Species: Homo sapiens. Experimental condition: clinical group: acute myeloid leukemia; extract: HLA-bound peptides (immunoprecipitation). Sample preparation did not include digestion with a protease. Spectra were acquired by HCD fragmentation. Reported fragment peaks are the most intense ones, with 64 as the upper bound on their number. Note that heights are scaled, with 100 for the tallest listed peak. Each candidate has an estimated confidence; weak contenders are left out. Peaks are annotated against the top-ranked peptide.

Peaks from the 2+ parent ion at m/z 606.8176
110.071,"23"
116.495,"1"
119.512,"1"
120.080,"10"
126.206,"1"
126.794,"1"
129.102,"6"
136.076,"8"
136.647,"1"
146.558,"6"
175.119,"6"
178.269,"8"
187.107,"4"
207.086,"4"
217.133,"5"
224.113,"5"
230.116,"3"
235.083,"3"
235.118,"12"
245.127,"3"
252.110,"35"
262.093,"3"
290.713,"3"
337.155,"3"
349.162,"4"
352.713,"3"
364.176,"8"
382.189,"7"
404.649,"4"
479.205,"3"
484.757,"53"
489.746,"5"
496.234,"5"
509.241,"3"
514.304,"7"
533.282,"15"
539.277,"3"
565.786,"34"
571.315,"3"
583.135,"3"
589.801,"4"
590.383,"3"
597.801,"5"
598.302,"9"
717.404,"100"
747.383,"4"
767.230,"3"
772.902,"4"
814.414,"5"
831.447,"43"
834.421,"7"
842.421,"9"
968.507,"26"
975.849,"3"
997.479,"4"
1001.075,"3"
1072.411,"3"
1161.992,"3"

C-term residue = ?
Arginine, i.e. R.

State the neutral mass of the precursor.
1211.621 Da. Working: subtract the proton mass 1.00728 from the m/z, then multiply by 2.

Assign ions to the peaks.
[(717.40, "y6"), (484.76, "y8++"), (831.45, "y7"), (252.11, "internal-HN"), (968.51, "y8"), (110.07, "imm. H"), (533.28, "y9++"), (235.12, "internal-PH"), (120.08, "imm. F"), (598.30, "precursor-NH3++"), (364.18, "b3-H2O"), (382.19, "b3"), (175.12, "y1"), (814.41, "y7-NH3"), (496.23, "b4"), (217.13, "a2"), (224.11, "internal-HN-CO"), (349.16, "internal-PHN"), (479.21, "b4-NH3"), (245.13, "b2")]

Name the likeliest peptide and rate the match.
FPHNPQFIGR
Reliability: firm

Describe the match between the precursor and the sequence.
The m/z should be 606.8173 in theory, so the error is +0.6 ppm.